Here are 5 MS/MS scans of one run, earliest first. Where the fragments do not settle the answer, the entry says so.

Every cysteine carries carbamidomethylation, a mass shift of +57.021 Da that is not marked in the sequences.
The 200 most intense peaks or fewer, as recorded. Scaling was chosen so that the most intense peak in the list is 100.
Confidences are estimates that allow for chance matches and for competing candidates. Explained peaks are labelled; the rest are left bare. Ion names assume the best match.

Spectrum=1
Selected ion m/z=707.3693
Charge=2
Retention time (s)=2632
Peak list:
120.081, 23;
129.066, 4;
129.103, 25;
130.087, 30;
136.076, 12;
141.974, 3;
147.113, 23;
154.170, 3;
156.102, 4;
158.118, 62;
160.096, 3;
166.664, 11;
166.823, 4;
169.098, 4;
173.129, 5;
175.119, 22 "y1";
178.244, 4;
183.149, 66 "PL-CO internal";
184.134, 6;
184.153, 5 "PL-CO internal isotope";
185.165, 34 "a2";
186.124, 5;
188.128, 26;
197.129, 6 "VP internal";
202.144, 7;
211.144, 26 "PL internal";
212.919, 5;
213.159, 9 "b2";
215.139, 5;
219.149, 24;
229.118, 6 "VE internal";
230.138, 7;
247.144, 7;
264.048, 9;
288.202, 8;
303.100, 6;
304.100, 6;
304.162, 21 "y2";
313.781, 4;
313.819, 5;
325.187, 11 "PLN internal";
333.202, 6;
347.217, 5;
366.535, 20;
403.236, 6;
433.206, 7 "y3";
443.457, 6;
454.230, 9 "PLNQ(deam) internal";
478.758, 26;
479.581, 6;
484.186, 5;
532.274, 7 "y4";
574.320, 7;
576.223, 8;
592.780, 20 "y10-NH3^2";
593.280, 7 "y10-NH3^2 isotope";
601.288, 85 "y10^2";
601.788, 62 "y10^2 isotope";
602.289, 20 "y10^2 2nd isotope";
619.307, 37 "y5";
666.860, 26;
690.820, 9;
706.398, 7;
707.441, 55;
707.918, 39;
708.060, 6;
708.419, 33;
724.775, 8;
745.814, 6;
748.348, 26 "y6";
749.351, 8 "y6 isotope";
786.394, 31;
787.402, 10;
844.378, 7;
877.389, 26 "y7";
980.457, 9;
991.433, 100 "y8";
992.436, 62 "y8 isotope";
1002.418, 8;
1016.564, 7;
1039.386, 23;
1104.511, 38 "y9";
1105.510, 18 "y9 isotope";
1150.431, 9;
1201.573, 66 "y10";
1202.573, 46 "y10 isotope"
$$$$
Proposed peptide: LVPLNQ(deam)ESVEER, confident
Modified residues: deamidation on Q6 | Monoisotopic mass: 1412.7147 Da | Species: Homo sapiens | Observed mass: 1412.724 Da

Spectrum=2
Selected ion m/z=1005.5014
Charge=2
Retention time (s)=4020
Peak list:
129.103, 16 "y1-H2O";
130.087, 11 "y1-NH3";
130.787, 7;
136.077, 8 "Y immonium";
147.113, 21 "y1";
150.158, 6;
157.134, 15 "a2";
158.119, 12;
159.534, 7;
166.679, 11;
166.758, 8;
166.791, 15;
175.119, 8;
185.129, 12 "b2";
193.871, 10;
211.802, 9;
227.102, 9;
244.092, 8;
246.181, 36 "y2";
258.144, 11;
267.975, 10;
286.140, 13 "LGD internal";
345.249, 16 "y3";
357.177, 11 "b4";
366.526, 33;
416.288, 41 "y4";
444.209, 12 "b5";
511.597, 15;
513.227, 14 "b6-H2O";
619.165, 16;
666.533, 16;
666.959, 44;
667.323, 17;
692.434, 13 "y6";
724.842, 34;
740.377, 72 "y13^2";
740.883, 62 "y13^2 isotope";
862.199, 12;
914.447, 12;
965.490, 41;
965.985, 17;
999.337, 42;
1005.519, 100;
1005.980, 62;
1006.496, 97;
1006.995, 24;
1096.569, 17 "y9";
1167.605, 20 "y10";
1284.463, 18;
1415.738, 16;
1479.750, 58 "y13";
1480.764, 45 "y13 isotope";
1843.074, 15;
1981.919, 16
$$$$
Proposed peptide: ALGDSSPSQAM(ox)QEYIAVVK, confident
Modified residues: oxidation on M11 | Monoisotopic mass: 2008.9776 Da | Species: Homo sapiens | Observed mass: 2008.988 Da

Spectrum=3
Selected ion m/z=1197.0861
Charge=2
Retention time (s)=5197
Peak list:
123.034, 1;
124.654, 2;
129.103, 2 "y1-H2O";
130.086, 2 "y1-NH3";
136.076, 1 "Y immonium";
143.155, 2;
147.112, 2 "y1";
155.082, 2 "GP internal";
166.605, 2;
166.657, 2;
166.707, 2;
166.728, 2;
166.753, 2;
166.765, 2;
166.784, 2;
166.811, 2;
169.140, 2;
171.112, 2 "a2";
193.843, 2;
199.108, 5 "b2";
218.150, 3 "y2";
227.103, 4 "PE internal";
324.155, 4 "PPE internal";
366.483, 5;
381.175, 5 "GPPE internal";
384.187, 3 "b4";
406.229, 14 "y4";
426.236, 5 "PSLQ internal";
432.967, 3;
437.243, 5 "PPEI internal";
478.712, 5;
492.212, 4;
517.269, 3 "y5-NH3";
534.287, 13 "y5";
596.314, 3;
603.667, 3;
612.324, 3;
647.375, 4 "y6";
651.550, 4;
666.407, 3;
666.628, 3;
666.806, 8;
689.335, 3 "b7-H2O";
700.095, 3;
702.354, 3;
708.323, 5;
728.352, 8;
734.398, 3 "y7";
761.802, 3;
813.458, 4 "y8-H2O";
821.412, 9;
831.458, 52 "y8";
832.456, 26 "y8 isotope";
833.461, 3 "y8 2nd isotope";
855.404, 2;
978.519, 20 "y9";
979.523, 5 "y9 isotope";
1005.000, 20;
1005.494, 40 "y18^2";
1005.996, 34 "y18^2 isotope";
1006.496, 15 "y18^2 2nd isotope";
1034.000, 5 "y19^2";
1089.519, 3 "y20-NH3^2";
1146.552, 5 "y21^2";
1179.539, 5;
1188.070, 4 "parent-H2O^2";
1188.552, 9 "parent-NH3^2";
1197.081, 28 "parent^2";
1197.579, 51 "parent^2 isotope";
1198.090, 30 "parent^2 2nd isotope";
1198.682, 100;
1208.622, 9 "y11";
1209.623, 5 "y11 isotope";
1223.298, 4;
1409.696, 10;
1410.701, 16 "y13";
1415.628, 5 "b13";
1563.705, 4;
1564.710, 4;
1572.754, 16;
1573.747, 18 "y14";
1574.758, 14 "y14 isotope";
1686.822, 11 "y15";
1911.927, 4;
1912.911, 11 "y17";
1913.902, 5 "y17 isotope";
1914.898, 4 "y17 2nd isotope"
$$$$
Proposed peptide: TPQGPPEIYSDTQ(deam)FPSLQSTAK, confident
Modified residues: deamidation on Q13 | Monoisotopic mass: 2392.1434 Da | Species: Homo sapiens | Observed mass: 2392.158 Da

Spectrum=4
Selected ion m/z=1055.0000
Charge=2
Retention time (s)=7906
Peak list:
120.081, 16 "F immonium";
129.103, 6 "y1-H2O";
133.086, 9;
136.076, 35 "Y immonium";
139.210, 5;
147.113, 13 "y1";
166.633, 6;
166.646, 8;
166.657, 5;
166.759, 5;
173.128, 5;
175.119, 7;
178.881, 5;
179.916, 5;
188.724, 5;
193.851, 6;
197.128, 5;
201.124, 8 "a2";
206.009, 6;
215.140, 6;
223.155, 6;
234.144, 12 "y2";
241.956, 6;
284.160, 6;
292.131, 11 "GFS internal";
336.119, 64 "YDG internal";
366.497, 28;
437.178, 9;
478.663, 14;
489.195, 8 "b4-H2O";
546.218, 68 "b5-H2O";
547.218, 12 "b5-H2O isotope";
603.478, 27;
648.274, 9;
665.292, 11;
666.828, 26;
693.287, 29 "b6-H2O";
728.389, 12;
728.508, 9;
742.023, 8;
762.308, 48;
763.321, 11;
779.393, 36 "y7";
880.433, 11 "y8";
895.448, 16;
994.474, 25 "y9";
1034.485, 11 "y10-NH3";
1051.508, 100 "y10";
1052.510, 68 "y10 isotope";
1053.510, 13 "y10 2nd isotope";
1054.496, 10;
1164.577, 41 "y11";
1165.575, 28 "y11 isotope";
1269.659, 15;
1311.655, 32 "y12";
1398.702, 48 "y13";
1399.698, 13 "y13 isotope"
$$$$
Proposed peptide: Q(deam)VYDGFSFIGNTGPYEVSK, fairly confident; else QVYDGFSFIGNTGPYEVSK isolated at M+1, doubtful
Modified residues: deamidation on Q1 | Monoisotopic mass: 2107.9739 Da | Species: Homo sapiens | Observed mass: 2107.985 Da

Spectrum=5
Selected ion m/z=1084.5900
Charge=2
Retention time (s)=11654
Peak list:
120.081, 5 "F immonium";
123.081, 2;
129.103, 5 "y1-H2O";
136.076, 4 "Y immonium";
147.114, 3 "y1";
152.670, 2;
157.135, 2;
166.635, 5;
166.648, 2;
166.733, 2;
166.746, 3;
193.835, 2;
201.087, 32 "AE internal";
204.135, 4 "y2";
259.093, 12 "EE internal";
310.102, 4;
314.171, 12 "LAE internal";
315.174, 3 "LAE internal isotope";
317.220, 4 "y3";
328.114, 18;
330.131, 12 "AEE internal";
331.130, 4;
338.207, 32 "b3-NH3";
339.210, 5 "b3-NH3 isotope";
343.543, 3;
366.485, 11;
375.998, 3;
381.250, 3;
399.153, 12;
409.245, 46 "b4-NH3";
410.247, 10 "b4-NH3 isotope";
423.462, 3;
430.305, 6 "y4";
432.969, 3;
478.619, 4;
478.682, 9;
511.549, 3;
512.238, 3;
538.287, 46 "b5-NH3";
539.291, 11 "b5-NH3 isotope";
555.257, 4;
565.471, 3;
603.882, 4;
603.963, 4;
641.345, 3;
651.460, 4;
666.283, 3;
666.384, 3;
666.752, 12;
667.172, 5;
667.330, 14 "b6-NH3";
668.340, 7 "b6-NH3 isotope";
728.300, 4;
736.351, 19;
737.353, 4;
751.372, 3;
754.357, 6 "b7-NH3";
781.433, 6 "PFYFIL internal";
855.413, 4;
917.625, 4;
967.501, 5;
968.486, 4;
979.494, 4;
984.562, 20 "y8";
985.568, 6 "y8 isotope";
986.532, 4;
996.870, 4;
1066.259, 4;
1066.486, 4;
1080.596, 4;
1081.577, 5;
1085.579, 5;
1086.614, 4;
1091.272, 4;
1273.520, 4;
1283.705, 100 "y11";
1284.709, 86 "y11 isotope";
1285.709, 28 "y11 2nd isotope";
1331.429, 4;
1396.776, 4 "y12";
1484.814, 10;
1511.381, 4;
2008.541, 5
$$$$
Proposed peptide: QLLAEESLPTTPFYFILGK isolated at M+1, leaning; else Q(deam)LLAEESLPTTPFYFILGK, doubtful
Species: Homo sapiens | Observed mass: 2167.165 Da (M+1 peak)

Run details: Source species: Homo sapiens. The sample: run type: fraction series; strain: HEK293; material: cells; dose: 25 µg peptide; fraction: 02. The protease used was trypsin. The method of fragmentation was HCD.